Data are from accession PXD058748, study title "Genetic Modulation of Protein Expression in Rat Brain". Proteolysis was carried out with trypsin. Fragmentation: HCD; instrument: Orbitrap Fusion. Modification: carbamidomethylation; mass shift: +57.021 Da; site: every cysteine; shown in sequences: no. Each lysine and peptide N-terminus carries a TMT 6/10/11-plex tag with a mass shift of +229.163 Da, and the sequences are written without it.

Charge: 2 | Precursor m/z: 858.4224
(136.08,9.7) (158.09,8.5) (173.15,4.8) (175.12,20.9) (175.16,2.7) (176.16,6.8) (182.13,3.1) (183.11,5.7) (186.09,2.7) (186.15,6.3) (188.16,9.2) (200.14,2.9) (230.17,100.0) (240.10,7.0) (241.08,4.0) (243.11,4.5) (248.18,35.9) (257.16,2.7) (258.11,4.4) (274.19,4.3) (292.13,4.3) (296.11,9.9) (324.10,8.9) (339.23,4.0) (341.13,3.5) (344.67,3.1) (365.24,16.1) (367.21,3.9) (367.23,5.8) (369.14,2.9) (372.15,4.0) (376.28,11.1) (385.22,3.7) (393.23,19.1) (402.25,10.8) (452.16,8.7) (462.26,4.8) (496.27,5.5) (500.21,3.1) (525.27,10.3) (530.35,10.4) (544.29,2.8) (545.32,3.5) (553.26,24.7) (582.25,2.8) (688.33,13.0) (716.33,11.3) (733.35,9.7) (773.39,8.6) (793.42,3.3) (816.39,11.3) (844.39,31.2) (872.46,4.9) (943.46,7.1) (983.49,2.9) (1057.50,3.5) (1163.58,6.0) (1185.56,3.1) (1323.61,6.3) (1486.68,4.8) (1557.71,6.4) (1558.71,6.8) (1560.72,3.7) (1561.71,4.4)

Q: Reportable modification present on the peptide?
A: The answer is no.

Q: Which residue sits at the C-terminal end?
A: R = arginine.

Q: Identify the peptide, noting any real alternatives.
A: YCYQVGGQEQVR, very high

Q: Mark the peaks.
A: imm(Y) (136.08), y(1)-NH3 (158.09), y(1) (175.12), cleaved tag (230.17), GGQ internal (243.11), y(2)-NH3 (257.16), y(2) (274.19), a(1) (365.24), GGQE internal (372.15), y(3)-NH3 (385.22), b(1) (393.23), y(3) (402.25), CYQ internal (452.16), a(2) (525.27), b(2) (553.26), a(3) (688.33), b(3) (716.33), y(7) (773.39), a(4) (816.39), b(4) (844.39), y(8) (872.46), b(5) (943.46), y(9)-NH3 (983.49), b(7) (1057.50), y(10) (1163.58), b(8) (1185.56), y(11) (1323.61)

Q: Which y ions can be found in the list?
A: y1, y2, y3, y7, y8, y10 and y11.

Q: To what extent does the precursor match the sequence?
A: Computed m/z 858.4223, giving +0.1 ppm error.